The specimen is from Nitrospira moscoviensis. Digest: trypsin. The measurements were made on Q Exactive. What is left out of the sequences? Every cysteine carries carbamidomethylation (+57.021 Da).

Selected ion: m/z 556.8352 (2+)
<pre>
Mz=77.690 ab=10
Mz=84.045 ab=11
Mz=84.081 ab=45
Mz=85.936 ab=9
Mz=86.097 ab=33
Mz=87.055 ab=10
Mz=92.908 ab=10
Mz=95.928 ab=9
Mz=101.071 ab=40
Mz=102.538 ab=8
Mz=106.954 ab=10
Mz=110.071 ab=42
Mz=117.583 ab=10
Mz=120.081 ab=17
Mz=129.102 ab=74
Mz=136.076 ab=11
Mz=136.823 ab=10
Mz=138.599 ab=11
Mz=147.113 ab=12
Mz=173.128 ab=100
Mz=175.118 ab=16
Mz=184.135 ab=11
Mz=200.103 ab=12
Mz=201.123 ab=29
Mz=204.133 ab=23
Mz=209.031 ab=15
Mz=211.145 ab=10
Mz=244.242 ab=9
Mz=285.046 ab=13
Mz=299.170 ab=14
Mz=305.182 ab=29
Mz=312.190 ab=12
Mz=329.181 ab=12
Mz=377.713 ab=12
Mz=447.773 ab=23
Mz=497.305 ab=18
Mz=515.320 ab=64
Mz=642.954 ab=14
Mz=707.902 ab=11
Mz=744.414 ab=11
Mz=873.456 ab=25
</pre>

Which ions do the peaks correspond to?
y1	147.113
y2	204.133
y3	305.182
y5	515.320
b2	201.123
b3	329.181
y1-H2O	129.102
y5-H2O	497.305
y9-H2O++	447.773
a2	173.128
VQA internal	299.170
PLT internal	312.190
immonium Q-NH3	84.045
immonium K-NH3	84.081
immonium L/I	86.097
immonium Q	101.071

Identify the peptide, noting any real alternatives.
TVQAVVPLTGK (99%)